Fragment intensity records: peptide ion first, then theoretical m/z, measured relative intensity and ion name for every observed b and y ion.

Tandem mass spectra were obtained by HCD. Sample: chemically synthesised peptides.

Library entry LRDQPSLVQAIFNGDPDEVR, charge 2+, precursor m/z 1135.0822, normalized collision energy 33
-----
(175.119,10%) = y1
(270.192,1%) = b2
(274.187,15%) = y2
(385.219,13%) = b3
(403.230,21%) = y3
(513.278,3%) = b4
(518.257,1%) = y4
(615.310,100%) = y5
(787.358,1%) = y7
(810.447,1%) = b7
(901.401,1%) = y8
(1037.574,1%) = b9
(1048.469,3%) = y9
(1108.611,1%) = b10
(1161.553,1%) = y10
(1221.695,2%) = b11
(1232.591,3%) = y11
(1360.649,2%) = y12
(1654.855,22%) = b15
(1866.934,1%) = b17
-----

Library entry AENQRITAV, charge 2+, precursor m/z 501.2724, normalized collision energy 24
-----
(118.086,31%) = y1
(189.123,79%) = y2
(201.087,63%) = b2
(290.171,24%) = y3
(300.148,3%) = b5^2+
(315.130,6%) = b3
(356.690,7%) = b6^2+
(401.233,29%) = y7^2+
(403.255,6%) = y4
(407.214,47%) = b7^2+
(442.733,76%) = b8^2+
(465.754,9%) = y8^2+
(559.356,19%) = y5
(599.290,20%) = b5
(687.415,17%) = y6
(712.374,51%) = b6
(801.458,100%) = y7
(813.421,89%) = b7
(884.458,48%) = b8
(930.500,3%) = y8
-----

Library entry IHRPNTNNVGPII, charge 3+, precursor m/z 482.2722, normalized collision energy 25
-----
(132.102,32%) = y1
(245.186,3%) = y2
(251.150,3%) = b2
(342.239,2%) = y3
(399.260,2%) = y4
(417.222,4%) = b7^2+
(474.244,24%) = b8^2+
(523.778,11%) = b9^2+
(552.289,100%) = b10^2+
(600.815,23%) = b11^2+
(657.357,23%) = b12^2+
(666.363,5%) = y12^2+
(833.438,2%) = b7
(947.481,2%) = b8
(1046.549,3%) = b9
(1103.570,4%) = b10
-----

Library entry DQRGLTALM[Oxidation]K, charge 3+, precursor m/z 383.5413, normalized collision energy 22
-----
(147.113,11%) = y1
(200.601,7%) = b3^2+
(204.120,3%) = y3^2+
(229.111,7%) = b4^2+
(239.638,15%) = y4^2+
(244.093,6%) = b2
(285.653,9%) = b5^2+
(290.162,42%) = y5^2+
(294.148,25%) = y2
(336.177,26%) = b6^2+
(371.696,5%) = b7^2+
(375.215,74%) = y7^2+
(400.194,6%) = b3
(407.232,77%) = y3
(453.266,26%) = y8^2+
(457.215,34%) = b4
(478.269,100%) = y4
(517.295,10%) = y9^2+
(570.299,65%) = b5
(579.317,84%) = y5
(671.347,11%) = b6
(742.384,6%) = b7
-----

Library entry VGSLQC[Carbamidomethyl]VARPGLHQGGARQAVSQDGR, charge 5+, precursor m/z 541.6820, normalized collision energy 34
-----
(157.097,16%) = b2
(175.119,12%) = y1
(232.140,44%) = y2
(238.117,2%) = y4^2+
(244.129,5%) = b3
(489.578,10%) = y14^3+
(562.258,6%) = y5
(572.794,3%) = y11^2+
(578.631,7%) = y17^3+
(601.305,24%) = y12^2+
(630.665,7%) = y18^3+
(654.344,29%) = y19^3+
(661.326,5%) = y6
(665.335,21%) = y13^2+
(682.025,4%) = b20^3+
(687.367,25%) = y20^3+
(688.367,6%) = b13^2+
(733.864,6%) = y14^2+
(740.710,100%) = y21^3+
(783.396,59%) = y22^3+
(786.745,5%) = b23^3+
(821.091,5%) = y23^3+
(867.443,9%) = y17^2+
-----

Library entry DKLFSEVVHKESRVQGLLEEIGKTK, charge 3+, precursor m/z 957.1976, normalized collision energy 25
-----
(147.113,21%) = y1
(244.129,36%) = b2
(248.160,41%) = y2
(357.213,40%) = b3
(433.277,15%) = y4
(504.282,33%) = b4
(546.361,25%) = y5
(720.356,15%) = b6
(778.415,19%) = b13^2+
(779.452,95%) = y14^2+
(819.425,30%) = b7
(843.973,30%) = y15^2+
(891.979,35%) = b15^2+
(908.020,52%) = y16^2+
(918.493,37%) = b8
(976.550,100%) = y17^2+
(977.031,84%) = b17^2+
(1026.084,60%) = y18^2+
(1055.552,26%) = b9
(1075.618,45%) = y19^2+
(1140.140,15%) = y20^2+
(1162.616,43%) = b20^2+
(1183.647,73%) = b10
(1183.656,73%) = y21^2+
(1219.158,35%) = b21^2+
(1257.190,80%) = y22^2+
(1311.716,26%) = b23^2+
(1312.690,36%) = b11
(1313.732,35%) = y23^2+
(1314.763,26%) = y12
-----